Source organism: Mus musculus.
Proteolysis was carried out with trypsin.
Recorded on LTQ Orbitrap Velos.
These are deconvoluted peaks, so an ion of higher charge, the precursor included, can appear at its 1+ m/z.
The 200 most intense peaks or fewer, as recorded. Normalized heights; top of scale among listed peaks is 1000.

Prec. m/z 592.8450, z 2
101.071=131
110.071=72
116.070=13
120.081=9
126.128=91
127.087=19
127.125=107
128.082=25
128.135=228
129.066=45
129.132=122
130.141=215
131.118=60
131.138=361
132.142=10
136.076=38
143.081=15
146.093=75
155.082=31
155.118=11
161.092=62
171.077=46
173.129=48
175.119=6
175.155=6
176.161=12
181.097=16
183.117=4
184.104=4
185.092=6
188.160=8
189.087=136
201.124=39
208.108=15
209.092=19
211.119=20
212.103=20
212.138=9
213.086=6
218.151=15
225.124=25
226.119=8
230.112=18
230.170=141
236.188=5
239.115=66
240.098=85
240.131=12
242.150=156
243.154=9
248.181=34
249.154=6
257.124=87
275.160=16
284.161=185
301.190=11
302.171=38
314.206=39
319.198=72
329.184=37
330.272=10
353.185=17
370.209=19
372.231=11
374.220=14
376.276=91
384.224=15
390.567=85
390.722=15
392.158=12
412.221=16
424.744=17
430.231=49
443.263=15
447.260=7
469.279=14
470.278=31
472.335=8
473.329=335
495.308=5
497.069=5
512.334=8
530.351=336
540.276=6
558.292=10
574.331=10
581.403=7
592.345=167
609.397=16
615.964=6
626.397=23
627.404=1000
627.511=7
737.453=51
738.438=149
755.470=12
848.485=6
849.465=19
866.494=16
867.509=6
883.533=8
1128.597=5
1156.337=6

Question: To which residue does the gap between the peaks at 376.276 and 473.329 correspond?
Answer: Difference 97.053, in line with proline (P) (residue mass 97.053).

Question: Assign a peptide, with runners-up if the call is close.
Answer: TSLQQPGPK[TMT6plex] - 99%

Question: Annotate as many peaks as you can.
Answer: 376.276 [y1 +K[TMT6plex]], 473.329 [y2 +P], 530.351 [y3 +G], 627.404 [y4 +P], 314.206 [y4++], 755.470 [y5 +Q], 189.087 [b2 +TS], 302.171 [b3 +L], 430.231 [b4 +Q], 558.292 [b5 +Q], 609.397 [y4-H2O], 738.438 [y5-NH3], 866.494 [y6-NH3], 171.077 [b2-H2O], 284.161 [b3-H2O], 412.221 [b4-H2O], 540.276 [b5-H2O], 161.092 [a2], 127.087 [int. PG-CO], 155.082 [int. PG], 173.129 [int. SL-CO], 201.124 [int. SL], 226.119 [int. QP], 242.150 [int. LQ], 257.124 [int. QQ], 329.184 [int. SLQ], 370.209 [int. LQQ], 101.071 [immonium Q], 230.170 [tag ion], 126.128 [tag reporter], 127.125 [tag reporter], 128.135 [tag reporter], 129.132 [tag reporter], 130.141 [tag reporter], 131.138 [tag reporter], 132.142 [tag reporter M+1], 243.154 [int. LQ M+1]